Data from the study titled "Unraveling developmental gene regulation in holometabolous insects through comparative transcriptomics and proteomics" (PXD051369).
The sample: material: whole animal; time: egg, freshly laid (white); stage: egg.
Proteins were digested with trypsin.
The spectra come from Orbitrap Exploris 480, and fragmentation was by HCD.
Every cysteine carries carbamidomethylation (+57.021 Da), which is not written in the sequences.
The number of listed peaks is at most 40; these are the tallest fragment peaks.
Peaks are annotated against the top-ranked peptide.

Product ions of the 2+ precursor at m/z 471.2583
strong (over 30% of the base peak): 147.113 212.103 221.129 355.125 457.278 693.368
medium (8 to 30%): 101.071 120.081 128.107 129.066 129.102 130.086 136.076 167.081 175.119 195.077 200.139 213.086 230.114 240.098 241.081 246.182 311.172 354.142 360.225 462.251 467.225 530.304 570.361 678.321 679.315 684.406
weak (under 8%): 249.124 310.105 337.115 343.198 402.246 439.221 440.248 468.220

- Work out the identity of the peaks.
  y1+ +K = 147.113, y2+ +V = 246.182, y3+ +N = 360.225, y4+ +P = 457.278, y5+ +L = 570.361, y6+ +N = 684.406, y1-H2O+ = 129.102, y1-NH3+ = 130.086, y3-NH3+ = 343.198, y4-NH3+ = 440.248, b2-H2O+ = 240.098, b2-NH3+ = 241.081, b3-H2O+ = 354.142, b3-NH3+ = 355.125, b4-H2O+ = 467.225, b6-H2O+ = 678.321, a1+ = 101.071, a2+ = 230.114, precursor-H2O++ = 462.251, int PN = 212.103, int PNV = 311.172

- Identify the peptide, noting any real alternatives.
  * QENLPNVK | 0.99

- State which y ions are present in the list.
  y1, y2, y3, y4, y5 and y6.

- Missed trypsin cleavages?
  It has none.